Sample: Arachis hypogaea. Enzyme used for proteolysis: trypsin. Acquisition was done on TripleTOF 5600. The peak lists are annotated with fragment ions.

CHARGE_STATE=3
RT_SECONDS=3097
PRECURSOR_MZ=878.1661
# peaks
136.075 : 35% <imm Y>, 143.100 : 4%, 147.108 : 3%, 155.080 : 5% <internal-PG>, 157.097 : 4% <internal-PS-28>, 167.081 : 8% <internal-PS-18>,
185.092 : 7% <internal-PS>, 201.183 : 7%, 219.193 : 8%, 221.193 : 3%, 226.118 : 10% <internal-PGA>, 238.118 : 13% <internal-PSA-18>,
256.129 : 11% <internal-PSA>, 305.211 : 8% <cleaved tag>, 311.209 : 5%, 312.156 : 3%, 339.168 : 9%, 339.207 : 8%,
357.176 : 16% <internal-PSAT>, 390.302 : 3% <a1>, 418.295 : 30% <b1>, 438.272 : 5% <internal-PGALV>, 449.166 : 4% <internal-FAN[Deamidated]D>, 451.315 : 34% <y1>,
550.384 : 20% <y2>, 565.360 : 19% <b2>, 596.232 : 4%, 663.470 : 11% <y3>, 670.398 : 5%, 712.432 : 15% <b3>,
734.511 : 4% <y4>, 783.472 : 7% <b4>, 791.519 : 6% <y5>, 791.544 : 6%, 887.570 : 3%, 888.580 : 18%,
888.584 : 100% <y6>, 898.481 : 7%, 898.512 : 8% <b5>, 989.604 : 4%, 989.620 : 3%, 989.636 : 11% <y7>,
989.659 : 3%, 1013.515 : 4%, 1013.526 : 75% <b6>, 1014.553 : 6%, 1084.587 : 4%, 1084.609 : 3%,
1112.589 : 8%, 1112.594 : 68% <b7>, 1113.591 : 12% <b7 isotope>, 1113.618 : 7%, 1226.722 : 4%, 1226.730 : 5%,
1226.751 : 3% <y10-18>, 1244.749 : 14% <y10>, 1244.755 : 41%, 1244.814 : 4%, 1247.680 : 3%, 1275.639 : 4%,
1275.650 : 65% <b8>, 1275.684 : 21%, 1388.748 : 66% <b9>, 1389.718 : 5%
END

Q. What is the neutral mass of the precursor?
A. It comes to 2631.476 Da, via (m/z − 1.00728) × 3.

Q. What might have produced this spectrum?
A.
1) [iTRAQ8plex]-IFFAN[Deamidated]DVYLPSATPGALVK[iTRAQ8plex] - high, 99%

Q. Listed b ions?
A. b1, b2, b3, b4, b5, b6, b7, b8 and b9.

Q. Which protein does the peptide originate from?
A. Lipoxygenase (Ahy_A09g045487, A0A445BMH5), residues 172 to 190 (shared; other genes: 3).

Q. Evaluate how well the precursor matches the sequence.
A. Expected m/z 878.1664; deviation -0.3 ppm.